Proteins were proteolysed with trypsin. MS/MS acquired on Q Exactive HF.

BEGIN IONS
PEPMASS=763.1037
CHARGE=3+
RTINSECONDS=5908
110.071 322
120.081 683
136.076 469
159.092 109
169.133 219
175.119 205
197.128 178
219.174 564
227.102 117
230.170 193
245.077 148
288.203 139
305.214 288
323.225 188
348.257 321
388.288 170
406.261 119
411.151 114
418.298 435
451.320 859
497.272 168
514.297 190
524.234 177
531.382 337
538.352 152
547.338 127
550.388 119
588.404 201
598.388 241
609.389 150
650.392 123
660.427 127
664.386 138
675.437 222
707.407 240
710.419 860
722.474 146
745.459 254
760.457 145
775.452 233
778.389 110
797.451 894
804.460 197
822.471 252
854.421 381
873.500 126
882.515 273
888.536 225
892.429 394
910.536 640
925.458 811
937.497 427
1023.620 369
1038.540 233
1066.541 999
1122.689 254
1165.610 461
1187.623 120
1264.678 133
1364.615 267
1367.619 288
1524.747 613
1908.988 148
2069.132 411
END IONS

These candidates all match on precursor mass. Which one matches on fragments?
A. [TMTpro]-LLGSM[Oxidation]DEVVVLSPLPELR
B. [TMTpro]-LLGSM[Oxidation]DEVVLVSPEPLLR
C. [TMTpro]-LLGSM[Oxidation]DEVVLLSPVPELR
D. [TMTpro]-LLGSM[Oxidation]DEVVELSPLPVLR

Option: C; peptide: [TMTpro]-LLGSM[Oxidation]DEVVLLSPVPELR. Matches (b and y ions) = 14 for A, 14 for B, 17 for C and 13 for D.

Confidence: 0.99
Interpreted peaks: {"175.119": "y1", "288.203": "y2", "514.297": "y4", "710.419": "y6", "797.451": "y7", "910.536": "y8", "1023.620": "y9", "1122.689": "y10", "418.298": "b1", "531.382": "b2", "588.404": "b3", "675.437": "b4", "822.471": "b5", "937.497": "b6", "1066.541": "b7", "1165.610": "b8", "1264.678": "b9", "497.272": "y4-NH3", "804.460": "b5-H2O", "873.500": "b6-CH4SO", "1038.540": "a7", "305.214": "cleaved tag"}